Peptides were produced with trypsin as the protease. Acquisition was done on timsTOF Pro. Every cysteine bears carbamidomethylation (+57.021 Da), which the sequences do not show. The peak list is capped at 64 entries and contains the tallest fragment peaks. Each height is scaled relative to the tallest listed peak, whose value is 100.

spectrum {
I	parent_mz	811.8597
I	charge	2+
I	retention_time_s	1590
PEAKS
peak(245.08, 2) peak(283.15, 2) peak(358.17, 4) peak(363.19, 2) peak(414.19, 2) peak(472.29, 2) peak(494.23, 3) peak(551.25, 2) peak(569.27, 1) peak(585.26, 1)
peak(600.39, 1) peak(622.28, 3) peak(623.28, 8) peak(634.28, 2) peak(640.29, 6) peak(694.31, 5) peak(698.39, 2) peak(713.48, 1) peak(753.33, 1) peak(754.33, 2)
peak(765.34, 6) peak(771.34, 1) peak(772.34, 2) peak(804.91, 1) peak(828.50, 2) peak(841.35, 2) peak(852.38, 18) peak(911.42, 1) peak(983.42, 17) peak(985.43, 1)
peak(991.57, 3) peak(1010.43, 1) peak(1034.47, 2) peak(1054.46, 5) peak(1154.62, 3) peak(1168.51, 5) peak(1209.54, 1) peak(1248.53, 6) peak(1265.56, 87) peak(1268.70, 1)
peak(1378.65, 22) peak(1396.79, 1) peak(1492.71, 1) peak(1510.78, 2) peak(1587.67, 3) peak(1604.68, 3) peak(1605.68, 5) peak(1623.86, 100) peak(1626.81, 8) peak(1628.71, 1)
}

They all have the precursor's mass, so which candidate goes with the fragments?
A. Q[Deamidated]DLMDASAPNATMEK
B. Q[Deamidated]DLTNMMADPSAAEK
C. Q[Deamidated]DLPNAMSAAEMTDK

Answer: C
Matches among the b and y ions: 4 for A, 4 for B and 15 for C.

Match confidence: secure, 98%
Matched peaks: 363.19 y3 | 494.23 y4 | 623.28 y5 | 694.31 y6 | 765.34 y7 | 852.38 y8 | 983.42 y9 | 1054.46 y10 | 1168.51 y11 | 1265.56 y12 | 1378.65 y13 | 245.08 b2 | 358.17 b3 | 640.29 b6 | 771.34 b7 | 1248.53 y12-NH3 | 551.25 b5-H2O | 622.28 b6-H2O | 753.33 b7-H2O | 841.35 b8-NH3